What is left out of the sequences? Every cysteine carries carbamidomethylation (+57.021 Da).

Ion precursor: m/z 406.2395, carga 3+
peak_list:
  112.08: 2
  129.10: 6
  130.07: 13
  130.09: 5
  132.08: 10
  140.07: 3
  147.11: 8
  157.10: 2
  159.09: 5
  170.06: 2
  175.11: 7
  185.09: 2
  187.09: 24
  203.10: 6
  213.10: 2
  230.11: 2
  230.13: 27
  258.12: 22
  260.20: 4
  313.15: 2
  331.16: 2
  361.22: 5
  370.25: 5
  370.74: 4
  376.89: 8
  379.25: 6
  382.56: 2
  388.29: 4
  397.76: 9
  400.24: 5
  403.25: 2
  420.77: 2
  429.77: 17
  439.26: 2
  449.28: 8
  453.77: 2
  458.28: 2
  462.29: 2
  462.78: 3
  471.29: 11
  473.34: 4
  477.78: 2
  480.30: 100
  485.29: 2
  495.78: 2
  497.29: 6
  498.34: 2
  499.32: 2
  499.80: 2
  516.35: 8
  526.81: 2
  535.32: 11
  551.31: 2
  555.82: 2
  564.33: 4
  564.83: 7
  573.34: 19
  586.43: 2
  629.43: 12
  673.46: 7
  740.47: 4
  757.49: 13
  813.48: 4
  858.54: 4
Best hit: AWTTQLQKLK (99%)
Explained intensity: 69%; Bonds covered: 9 of 9
Identified fragments: y1-H2O 129.10, y1-NH3 130.09, y1 147.11, imm. W 159.09, int TT-CO 175.11, int TT-H2O 185.09, int TT 203.10, int TQ 230.11, a2 230.13, b2 258.12, y2 260.20, int TTQ-H2O 313.15, int TTQ 331.16, int LQK 370.25, y6-NH3^2 370.74, y6^2 379.25, y9^3 382.56, y3 388.29, p-H2O^3 400.24, y7-H2O^2 420.77, y7^2 429.77, y8-H2O^2 471.29, y8^2 480.30, y4-H2O 498.34, y4-NH3 499.32, y4 516.35, y9-H2O^2 564.33, y9-NH3^2 564.83, y9^2 573.34, y5 629.43, y6-NH3 740.47, y6 757.49, y7 858.54

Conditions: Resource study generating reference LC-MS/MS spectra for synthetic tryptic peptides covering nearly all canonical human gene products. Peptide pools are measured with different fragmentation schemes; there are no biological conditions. Conditions of this sample: run type: standard. Precursor fragmentation: HCD. Material: synthetic peptides.